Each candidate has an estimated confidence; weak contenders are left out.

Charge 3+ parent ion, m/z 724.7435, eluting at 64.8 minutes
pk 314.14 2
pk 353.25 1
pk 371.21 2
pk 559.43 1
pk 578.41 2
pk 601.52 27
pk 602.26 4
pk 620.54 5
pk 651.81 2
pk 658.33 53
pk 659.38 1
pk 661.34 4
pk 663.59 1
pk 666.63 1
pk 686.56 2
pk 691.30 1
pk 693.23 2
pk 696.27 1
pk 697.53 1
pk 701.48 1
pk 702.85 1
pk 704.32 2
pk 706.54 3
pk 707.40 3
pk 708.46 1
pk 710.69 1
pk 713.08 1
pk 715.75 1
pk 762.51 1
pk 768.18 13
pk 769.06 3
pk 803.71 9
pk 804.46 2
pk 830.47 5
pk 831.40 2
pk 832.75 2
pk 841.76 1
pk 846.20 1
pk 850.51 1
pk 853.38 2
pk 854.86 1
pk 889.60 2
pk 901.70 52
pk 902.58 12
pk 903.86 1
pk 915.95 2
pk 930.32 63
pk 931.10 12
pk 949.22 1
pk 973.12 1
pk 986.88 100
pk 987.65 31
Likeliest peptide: TVLGPVAYPETVLFVKDVPK, probability 90%
Modified residues: none; Elemental formula: C104H166N22O28; Calculated mass: 2171.2242 Da; Precursor mass error: -7.1 ppm; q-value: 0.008; Order not fixed by the main ion series: T1-V2, P9-K20
Labelled peaks:
  371.21 b4+
  601.52 y16+++
  658.33 y18+++
  686.56 y12++
  768.18 y13++
  803.71 y14++
  853.38 y15++
  901.70 y16++
  930.32 y17++
  986.88 y18++

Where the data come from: Recorded for this sample: run type: fraction series; organism: Methanosaeta and Candidatus Velamenicoccus archaeovorus (enrichment culture); material: cells; medium: methanogenic medium with limonene as carbon source; fraction: gel slice 10. Protein digestion was performed with trypsin. Peptides were fragmented with CID and the spectra were recorded on LTQ Orbitrap Velos. Low-resolution MS/MS; allow 0.5 m/z on fragment masses.